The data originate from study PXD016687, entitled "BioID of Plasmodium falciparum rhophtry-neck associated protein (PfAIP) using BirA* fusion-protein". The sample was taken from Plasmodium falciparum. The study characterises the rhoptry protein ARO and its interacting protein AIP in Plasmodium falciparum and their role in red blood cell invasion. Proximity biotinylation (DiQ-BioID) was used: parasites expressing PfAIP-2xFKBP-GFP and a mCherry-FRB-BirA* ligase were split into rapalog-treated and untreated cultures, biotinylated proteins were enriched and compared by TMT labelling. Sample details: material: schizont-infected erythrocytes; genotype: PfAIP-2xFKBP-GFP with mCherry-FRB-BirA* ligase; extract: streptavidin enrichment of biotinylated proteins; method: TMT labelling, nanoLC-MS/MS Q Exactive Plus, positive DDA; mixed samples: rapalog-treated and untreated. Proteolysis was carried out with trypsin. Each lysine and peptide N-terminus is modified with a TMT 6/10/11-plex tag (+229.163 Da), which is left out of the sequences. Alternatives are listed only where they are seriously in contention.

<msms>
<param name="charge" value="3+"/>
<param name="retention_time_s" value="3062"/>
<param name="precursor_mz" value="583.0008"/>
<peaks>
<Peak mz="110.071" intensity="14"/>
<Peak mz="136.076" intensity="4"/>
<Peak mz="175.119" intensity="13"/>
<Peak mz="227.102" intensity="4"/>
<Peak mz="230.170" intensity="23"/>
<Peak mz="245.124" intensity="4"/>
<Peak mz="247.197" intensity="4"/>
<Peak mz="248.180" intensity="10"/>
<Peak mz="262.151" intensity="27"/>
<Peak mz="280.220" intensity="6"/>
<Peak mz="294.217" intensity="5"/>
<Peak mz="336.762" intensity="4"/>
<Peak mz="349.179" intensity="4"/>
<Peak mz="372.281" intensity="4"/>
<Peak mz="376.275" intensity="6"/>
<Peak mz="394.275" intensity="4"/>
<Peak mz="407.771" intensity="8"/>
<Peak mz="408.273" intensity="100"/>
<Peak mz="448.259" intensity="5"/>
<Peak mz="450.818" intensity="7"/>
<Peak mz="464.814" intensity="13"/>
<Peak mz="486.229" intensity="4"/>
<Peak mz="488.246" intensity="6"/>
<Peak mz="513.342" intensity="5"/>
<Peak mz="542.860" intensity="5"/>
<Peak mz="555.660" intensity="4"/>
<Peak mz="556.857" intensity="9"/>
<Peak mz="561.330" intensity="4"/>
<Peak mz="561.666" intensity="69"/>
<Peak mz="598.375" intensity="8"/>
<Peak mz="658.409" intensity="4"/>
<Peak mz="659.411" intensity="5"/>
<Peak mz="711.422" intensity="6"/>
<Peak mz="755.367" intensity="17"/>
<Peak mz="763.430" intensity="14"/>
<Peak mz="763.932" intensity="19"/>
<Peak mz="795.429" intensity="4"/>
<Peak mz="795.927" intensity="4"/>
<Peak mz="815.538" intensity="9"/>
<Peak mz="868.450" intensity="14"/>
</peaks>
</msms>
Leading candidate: KLDIPSM(ox)PESR (confidence 0.99)
Chemical formula: C70[13C]8H133N17[15N]2O23S
Mass error: +3.1 ppm
Explained intensity: 67%
Backbone bonds with an ion: 8 of 10
Source protein: Putative Rab2 GTPase (rab2, Q9BHT6)
Residues: 197-207
Termini: one end was not made by the enzyme
Order not shown by the fragments: L2-D3, P8-E9
Peak annotations: y1 (175.12), y2 (262.15), y4 (488.25), b1++ (294.22), b3 (815.54), b3++ (408.27), b4++ (464.81), b5++ (513.34), b6++ (556.86), y2-NH3 (245.12), y7-CH4SO (755.37), y8-CH4SO (868.45), p-CH4SO+++ (561.67), int PE (227.10), intact tag (230.17)